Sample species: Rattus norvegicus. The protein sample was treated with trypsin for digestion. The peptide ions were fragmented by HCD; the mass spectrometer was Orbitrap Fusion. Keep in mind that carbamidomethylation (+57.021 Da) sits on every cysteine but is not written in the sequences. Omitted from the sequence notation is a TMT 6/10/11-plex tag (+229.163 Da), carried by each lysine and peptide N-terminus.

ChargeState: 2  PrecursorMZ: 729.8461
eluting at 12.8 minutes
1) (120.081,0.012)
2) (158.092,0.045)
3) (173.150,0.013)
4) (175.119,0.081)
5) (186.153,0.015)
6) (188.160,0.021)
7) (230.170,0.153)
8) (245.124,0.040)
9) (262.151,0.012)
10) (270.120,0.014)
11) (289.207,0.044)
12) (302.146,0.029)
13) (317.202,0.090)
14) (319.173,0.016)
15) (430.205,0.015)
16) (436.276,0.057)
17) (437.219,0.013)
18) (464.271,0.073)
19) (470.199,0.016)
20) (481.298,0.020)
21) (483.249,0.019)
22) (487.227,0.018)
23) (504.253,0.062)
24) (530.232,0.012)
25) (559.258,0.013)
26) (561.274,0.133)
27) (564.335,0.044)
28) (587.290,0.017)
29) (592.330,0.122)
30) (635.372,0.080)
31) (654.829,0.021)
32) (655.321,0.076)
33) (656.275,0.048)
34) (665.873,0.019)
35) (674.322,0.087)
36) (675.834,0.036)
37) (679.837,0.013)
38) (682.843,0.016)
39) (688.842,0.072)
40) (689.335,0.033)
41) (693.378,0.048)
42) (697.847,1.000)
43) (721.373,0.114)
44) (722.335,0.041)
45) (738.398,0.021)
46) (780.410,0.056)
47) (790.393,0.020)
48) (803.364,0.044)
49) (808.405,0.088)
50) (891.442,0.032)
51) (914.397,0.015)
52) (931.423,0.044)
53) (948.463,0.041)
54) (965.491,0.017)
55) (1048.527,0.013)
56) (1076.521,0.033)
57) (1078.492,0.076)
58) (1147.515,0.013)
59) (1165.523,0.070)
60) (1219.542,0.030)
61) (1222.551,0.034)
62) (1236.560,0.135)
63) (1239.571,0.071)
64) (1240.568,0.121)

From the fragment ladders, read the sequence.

In neutral form, the 2+ precursor at m/z 729.8461 has a mass of 1457.678 Da.

y-ion ladder, read starting at the C-terminus, from H2O plus a proton (19.018):
y1 175.119: +156.101 = R
y2 262.151: +87.032 = S
y3 319.173: +57.022 = G
y5 504.253: +185.080 = a gap (could be A + N, or G + Q, in either order)
From the last y ion to the whole peptide (MH+): 954.43 = a gap, not read here

b ladder from the N-terminus, baseline proton = 1.007:
b1 317.202: +316.195 = S with the terminal +229.16
b2 464.271: +147.069 = F
b3 592.330: +128.059 = Q
b4 721.373: +129.043 = E
b5 808.405: +87.032 = S

From b 808.405, y 504.253 and the neutral mass: 147.03 = M(+15.99)

Partial sequence: SFQESM[+15.9949][gap 185.080]GSR.

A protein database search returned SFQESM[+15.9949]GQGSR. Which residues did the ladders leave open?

185.080 = GQ (calculated 185.080)
The whole peptide comes to 1457.677 Da, against 1457.678 measured.

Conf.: secure
Fragment annotation: y1 175.119, y2 262.151, y3 319.173, y5 504.253, b1 317.202, b2 464.271, b3 592.330, b4 721.373, b5 808.405, y1-NH3 158.092, y2-NH3 245.124, y3-NH3 302.146, y4-NH3 430.205, y5-NH3 487.227, y6-CH4SO 587.290, y7-CH4SO 674.322, y8-CH4SO 803.364, y9-CH4SO 931.423, y10-CH4SO 1078.492, b5-H2O 790.393, b6-CH4SO 891.442, b7-CH4SO 948.463, b8-CH4SO 1076.521, a1 289.207, a2 436.276, a3 564.335, a4 693.378, a5 780.410, precursor-CH4SO++ 697.847, imm(F) 120.081, tag ion 230.170